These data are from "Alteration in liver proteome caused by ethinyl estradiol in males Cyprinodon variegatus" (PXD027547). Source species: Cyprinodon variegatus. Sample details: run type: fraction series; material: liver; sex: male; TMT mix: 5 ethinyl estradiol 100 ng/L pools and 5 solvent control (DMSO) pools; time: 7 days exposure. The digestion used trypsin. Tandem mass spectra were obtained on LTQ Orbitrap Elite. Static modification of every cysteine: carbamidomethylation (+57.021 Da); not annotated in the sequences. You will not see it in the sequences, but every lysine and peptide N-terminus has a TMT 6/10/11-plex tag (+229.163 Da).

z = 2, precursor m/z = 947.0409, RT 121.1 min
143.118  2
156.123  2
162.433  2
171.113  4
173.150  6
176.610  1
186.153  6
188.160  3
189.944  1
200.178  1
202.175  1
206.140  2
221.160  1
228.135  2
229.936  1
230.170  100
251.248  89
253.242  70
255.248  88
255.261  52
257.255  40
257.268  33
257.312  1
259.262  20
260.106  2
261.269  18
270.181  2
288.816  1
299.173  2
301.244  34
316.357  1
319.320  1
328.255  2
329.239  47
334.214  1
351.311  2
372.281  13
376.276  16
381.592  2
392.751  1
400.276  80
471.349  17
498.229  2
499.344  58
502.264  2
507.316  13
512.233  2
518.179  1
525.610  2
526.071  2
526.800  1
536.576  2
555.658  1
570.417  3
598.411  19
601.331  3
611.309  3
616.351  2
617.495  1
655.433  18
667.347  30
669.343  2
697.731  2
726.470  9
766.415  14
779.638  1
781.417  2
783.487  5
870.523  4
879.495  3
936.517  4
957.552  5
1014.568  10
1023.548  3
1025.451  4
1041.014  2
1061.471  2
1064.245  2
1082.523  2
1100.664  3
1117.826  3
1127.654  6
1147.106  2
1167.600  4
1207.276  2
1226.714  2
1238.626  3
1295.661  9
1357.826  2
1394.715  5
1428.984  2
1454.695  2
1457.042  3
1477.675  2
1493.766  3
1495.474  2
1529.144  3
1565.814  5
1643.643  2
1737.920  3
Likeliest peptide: VAVVGAGSSGLVCMK, almost certain
PTMs: only the fixed ones
Molecular formula: C76[13C]8H147N19[15N]2O23S2
Calculated mass: 1892.0629 Da
Mass error: +2.3 ppm
Source protein: Flavin-containing monooxygenase (A0A3Q2FPE0)
Protein's organism: Cyprinodon variegatus
Order not shown by the fragments: none
Interpreted peaks: 376.276 y1; 507.316 y2; 667.347 y3; 766.415 y4; 879.495 y5; 936.517 y6; 1023.548 y7; 1167.600 y9; 1238.626 y10; 1295.661 y11; 1394.715 y12; 329.239 b1; 400.276 b2; 499.344 b3; 598.411 b4; 655.433 b5; 726.470 b6; 783.487 b7; 870.523 b8; 957.552 b9; 1014.568 b10; 1127.654 b11; 1226.714 b12; 611.309 y10-NH3^2+; 301.244 a1; 372.281 a2; 471.349 a3; 570.417 a4; 143.118 int. AV-CO; 171.113 int. AV; 228.135 int. VGA; 260.106 int. VC; 270.181 int. AVV; 230.170 cleaved tag